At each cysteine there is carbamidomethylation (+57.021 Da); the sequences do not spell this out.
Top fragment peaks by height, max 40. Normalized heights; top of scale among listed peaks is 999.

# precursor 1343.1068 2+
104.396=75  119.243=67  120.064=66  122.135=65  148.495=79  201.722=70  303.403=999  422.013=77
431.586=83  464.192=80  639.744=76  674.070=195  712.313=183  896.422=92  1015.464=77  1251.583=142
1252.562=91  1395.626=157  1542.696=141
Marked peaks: y3 +CER at 464.192, y5 +TF at 712.313, y7 +AI at 896.422, y10 +PEE at 1251.583, y12 +GS at 1395.626, y13 +F at 1542.696, b10 at 1015.464
Possible peptides: {"SGDPLSNMNVQFGSPEEAITFCER": "90%"}
Mods: only the fixed ones
Formula: C113H173N31O41S2
Error: +5.4 ppm
Matched intensity: 31%
Bond coverage: 7 of 23
Source protein: NADH dehydrogenase [ubiquinone] iron-sulfur protein 4, mitochondrial (ND-18, Q9VWI0)
Residues: 124-147
Species: Drosophila melanogaster
Observed mass: 2684.199 Da

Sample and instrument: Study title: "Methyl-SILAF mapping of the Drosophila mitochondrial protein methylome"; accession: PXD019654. The material is from Drosophila melanogaster. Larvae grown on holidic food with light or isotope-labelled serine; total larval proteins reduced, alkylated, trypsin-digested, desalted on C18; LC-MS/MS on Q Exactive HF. Cleavage enzyme: trypsin. The technique used to fragment the peptides was HCD.